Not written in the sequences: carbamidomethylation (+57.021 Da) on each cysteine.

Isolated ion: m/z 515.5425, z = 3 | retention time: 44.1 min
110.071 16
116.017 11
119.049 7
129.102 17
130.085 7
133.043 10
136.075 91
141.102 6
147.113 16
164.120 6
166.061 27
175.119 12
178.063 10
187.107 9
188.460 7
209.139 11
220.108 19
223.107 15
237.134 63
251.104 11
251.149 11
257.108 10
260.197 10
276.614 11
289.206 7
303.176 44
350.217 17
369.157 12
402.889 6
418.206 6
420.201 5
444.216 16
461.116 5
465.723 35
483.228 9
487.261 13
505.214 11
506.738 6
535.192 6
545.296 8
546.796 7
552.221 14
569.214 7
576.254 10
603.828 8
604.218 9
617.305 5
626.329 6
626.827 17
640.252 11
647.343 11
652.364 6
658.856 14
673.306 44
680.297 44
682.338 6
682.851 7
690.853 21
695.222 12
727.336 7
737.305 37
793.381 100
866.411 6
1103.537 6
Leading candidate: PYNCCLPAM(+15.99)SCR - 0.99
Theoretical neutral mass: 1543.6040 Da | Error: +1.1 ppm | Share of listed intensity explained: 25% | Backbone bonds with an ion: 6 of 11 | Neutral mass: 1543.606 Da | Residues the ladder does not order: P1-C4, M9-C11
Annotated peaks:
133.043: immonium C(cam)
136.075: immonium Y
175.119: y(1)
369.157: y(6)++
505.214: y(4)-CH4SO
535.192: b(4)
569.214: y(4)
576.254: y(5)-CH4SO
640.252: y(5)
673.306: y(6)-CH4SO
695.222: b(5)
737.305: y(6)

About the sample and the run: Sample conditions: strain: C57BL/6J; material: feces; treatment: 20% casein protein diet. For digestion, trypsin was used. Run on Q Exactive HF, fragmented with HCD.